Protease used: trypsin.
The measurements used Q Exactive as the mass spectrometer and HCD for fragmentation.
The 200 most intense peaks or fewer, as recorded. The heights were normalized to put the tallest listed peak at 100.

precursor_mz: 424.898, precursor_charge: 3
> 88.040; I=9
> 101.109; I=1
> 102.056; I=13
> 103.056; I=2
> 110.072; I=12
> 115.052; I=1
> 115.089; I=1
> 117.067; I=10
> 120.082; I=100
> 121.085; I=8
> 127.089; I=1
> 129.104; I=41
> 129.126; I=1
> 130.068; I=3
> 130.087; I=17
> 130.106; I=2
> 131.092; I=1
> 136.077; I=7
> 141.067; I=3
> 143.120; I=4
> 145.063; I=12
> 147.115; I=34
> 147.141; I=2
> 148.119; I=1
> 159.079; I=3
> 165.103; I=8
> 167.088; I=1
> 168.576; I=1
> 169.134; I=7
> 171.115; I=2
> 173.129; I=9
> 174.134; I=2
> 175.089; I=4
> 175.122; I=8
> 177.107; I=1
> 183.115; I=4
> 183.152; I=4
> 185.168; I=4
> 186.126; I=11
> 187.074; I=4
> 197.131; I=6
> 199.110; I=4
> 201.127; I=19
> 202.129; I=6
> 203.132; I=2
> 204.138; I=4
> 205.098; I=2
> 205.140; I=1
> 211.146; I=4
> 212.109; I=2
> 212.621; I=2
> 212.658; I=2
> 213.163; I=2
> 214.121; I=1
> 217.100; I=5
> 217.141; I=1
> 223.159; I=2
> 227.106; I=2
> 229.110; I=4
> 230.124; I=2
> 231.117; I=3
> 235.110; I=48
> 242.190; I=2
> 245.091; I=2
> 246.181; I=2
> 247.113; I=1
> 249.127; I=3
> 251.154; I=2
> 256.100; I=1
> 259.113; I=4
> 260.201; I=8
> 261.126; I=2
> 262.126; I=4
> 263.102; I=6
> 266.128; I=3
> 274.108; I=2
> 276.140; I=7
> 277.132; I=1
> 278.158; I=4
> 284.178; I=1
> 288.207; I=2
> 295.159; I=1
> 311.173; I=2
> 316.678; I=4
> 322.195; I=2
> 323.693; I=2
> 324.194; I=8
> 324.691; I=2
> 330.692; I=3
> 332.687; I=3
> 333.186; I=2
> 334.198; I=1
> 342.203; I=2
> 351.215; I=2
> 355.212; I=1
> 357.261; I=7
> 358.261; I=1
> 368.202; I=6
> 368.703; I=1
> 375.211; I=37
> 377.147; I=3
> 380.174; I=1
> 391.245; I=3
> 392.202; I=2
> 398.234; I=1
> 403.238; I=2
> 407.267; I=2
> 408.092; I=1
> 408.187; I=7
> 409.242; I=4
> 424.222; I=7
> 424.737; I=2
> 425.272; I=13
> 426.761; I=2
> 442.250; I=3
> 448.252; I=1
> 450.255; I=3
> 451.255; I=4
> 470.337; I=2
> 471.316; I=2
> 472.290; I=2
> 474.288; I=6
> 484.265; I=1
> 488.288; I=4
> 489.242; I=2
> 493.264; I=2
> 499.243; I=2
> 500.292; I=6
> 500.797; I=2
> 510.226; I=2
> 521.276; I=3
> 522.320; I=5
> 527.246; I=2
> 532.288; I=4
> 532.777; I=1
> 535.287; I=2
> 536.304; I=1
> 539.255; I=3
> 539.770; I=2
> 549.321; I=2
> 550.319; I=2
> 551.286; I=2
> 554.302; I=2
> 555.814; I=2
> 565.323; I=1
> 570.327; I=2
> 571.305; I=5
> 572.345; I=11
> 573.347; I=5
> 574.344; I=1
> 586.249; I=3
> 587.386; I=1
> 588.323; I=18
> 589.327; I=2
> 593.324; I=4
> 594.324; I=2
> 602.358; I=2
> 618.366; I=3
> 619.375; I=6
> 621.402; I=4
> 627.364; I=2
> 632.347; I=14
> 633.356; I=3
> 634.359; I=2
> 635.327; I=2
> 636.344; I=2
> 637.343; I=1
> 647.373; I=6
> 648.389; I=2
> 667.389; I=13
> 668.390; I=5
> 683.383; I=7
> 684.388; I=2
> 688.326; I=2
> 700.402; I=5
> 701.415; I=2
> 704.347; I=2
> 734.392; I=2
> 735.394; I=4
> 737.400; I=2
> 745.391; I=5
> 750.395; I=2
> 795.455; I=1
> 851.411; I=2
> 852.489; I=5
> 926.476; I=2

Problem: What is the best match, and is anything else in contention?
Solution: SGEFGKPYFIK
Est. probability: 99%

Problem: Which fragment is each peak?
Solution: 147.115 [y1]; 260.201 [y2]; 407.267 [y3]; 204.138 [y3++]; 570.327 [y4]; 667.389 [y5]; 334.198 [y5++]; 426.761 [y7++]; 500.292 [y8++]; 593.324 [y10++]; 145.063 [b2]; 274.108 [b3]; 129.104 [y1-H2O]; 130.087 [y1-NH3]; 242.190 [y2-H2O]; 555.814 [y9-H2O++]; 256.100 [b3-H2O]; 117.067 [a2]; 101.109 [immonium K]; 102.056 [immonium E]; 120.082 [immonium F]; 136.077 [immonium Y]; 121.085 [immonium F isotope]; 131.092 [y1-NH3 isotope]; 148.119 [y1 isotope]; 500.797 [y8++ isotope]; 668.390 [y5 isotope]

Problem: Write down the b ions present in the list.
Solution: b2 and b3.

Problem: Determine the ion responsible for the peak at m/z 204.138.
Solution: m/z: 204.138 | Ion: y3++ | Description: the last 3 residues (FIK), charge 2+

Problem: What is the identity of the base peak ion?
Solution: m/z: 120.082 | Ion: immonium F | Description: the immonium ion of phenylalanine

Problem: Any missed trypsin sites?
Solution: No missed cleavages.